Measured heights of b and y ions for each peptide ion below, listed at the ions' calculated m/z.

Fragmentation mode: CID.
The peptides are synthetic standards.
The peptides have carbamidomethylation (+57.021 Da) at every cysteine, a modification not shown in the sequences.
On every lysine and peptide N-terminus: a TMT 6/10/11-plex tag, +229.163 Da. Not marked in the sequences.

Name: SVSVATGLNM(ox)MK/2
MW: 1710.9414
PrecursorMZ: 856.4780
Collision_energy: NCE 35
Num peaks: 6
416.271 50 b2
503.303 50 b3
602.371 100 b4
673.408 100 b5
774.456 50 b6
938.500 50 y6

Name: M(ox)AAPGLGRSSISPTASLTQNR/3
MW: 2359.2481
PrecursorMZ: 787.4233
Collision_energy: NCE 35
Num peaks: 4
921.495 67 y18++
957.014 33 y19++
987.522 33 y9
992.532 100 y20++

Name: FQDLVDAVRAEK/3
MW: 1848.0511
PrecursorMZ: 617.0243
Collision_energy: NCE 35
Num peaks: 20
366.732 1 y4++
376.276 8 y1
377.239 5 b1
451.785 100 y6++
505.318 11 y2
509.298 3 y7++
558.832 2 y8++
576.355 14 y3
620.324 6 b3
637.359 5 b9++
672.877 4 b10++
732.457 1 y4
733.408 7 b4
736.917 9 y11++
832.477 4 b5
902.562 1 y6
947.504 30 b6
1017.589 1 y7
1018.541 3 b7
1117.609 1 b8

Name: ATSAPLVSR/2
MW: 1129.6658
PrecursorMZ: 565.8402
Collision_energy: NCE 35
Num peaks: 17
175.119 15 y1
262.151 6 y2
301.207 35 b1
361.219 5 y3
402.255 20 b2
415.740 1 y8++
474.303 2 y4
489.287 36 b3
560.324 23 b4
571.356 17 y5
642.393 15 y6
657.377 10 b5
729.425 34 y7
770.461 100 b6
830.473 78 y8
869.529 60 b7
956.561 36 b8